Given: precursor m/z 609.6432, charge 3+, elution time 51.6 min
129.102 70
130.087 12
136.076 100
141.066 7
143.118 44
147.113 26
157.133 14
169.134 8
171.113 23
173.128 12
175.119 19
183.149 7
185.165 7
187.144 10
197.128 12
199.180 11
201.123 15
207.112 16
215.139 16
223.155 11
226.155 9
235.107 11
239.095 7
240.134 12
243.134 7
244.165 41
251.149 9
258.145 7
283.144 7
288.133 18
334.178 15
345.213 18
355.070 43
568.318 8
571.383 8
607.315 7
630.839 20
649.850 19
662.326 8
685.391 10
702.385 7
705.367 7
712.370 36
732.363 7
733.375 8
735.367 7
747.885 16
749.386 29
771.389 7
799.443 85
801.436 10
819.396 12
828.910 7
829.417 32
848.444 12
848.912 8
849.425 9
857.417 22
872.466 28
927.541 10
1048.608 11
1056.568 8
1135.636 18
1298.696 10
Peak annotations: y1-H2O 129.102; y1-NH3 130.087; immonium Y 136.076; a2 143.118; y1 147.113; b2 171.113; y2-H2O 226.155; y2 244.165; a3 258.145; y3 345.213; y10^2 568.318; y5 571.383; y11^2 649.850; y12-H2O^2 705.367; y13^2 771.389; y14^2 828.910; y15-NH3^2 848.912; y15^2 857.417; y9 1048.608; y10 1135.636; y11 1298.696
Proposed peptide: LGDNEYSGEYKLITPK
ID confidence: 99%
PTMs: none | Error: -1.1 ppm | Explained intensity: 42% | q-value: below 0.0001 | From protein: Apolipophorins (100120378, A0A7M7G5E8) | Protein positions: 1907-1922 | Species: Nasonia vitripennis | Neutral mass: 1825.908 Da | Order taken from the database: N4-E5, G8-K11
Likely co-fragmented peptide: GIYAYGFEKPSAIQQR [z=3] - y1 175.119; b3 334.178; y6 702.385; y7 799.443; y8 927.541

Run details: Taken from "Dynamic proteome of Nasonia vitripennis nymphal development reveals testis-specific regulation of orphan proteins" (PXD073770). The sample comes from Nasonia vitripennis. Proteolytic enzyme: trypsin. The experiment used Q Exactive HF as its mass spectrometer.